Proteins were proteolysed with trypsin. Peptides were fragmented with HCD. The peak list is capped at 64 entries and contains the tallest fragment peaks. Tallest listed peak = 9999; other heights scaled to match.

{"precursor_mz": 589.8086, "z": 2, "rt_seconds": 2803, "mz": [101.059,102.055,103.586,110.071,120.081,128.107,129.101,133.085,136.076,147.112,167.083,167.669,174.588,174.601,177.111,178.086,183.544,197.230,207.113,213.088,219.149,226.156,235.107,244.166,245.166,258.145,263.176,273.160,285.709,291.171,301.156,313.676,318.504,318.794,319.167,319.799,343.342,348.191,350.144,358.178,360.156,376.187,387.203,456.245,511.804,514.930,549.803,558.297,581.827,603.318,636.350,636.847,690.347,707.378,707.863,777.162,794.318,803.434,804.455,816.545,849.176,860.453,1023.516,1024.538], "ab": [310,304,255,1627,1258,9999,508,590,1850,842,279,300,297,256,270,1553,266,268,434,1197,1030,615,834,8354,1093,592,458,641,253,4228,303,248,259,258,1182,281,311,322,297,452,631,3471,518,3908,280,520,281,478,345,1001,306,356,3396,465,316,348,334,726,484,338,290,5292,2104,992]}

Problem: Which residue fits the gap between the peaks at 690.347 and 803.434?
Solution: A residue mass of 113.084, that of leucine or isoleucine (L/I), matches the observed gap of 113.087.

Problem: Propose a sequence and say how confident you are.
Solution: [+42.0106]-IYGISFPDPK
ID confidence: 0.99

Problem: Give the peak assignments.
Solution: {"120.081": "F immonium", "128.107": "a1+", "129.101": "y1-H2O+", "136.076": "Y immonium", "147.112": "y1+", "207.113": "internal-SF-CO", "213.088": "internal-PD", "226.156": "y2-H2O+", "235.107": "internal-SF", "244.166": "y2+", "258.145": "internal-GIS", "291.171": "a2+", "301.156": "b2-H2O+", "319.167": "b2+", "348.191": "a3+", "358.178": "b3-H2O+", "360.156": "internal-FPD", "376.187": "b3+", "456.245": "y4+", "558.297": "b5-H2O+", "603.318": "y5+", "690.347": "y6+", "803.434": "y7+", "860.453": "y8+", "1023.516": "y9+"}

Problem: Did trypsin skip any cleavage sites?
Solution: None were missed.

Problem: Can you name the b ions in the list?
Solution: b2 and b3.

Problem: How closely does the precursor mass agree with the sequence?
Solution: Calc. m/z 589.8082, error +0.6 ppm.